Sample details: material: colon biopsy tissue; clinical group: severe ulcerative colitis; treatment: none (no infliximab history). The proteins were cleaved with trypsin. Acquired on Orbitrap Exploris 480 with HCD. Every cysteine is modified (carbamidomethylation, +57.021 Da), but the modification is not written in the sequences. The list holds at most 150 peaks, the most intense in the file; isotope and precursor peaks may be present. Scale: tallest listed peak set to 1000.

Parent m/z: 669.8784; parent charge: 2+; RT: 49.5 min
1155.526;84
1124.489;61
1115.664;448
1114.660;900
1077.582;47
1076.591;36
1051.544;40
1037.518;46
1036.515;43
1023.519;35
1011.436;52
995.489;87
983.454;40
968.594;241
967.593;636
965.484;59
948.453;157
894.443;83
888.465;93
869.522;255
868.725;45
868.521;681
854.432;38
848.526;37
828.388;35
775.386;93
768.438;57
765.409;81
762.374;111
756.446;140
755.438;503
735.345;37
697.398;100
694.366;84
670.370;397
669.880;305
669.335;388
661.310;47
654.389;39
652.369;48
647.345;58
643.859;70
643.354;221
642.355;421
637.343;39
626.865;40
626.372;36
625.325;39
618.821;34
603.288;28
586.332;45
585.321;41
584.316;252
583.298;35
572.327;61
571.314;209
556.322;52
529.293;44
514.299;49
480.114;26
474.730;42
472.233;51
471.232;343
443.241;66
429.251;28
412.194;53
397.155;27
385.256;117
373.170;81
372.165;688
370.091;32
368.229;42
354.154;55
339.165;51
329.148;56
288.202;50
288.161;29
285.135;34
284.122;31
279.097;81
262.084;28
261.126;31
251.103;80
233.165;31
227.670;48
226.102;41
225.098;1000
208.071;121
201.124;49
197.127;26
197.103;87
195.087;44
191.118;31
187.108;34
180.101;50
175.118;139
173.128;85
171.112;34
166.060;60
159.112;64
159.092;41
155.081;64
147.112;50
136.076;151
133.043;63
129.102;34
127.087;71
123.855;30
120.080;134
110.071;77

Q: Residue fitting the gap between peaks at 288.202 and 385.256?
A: They sit 97.054 apart, and that matches proline (P) (residue mass 97.053).

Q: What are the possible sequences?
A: SHFVLIAGEPLR (confidence 0.99)

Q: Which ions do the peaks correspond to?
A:
110.071 → Imm-H
120.080 → Imm-F
175.118 → y1
197.103 → a2
225.098 → b2
226.102 → b2 isotope
284.122 → internal-GEP
285.135 → internal-HF
288.202 → y2
354.154 → b3-H2O
368.229 → y3-NH3
372.165 → b3
373.170 → b3 isotope
385.256 → y3
443.241 → a4
471.232 → b4
472.233 → b4 isotope
514.299 → y4
556.322 → a5
571.314 → y5
584.316 → b5
585.321 → b5 isotope
625.325 → y6-NH3
642.355 → y6
643.354 → y6 isotope
669.880 → p 2+
697.398 → b6
755.438 → y7
756.446 → y7 isotope
768.438 → b7
868.521 → y8
869.522 → y8 isotope
967.593 → y9
968.594 → y9 isotope
1051.544 → b10
1114.660 → y10
1115.664 → y10 isotope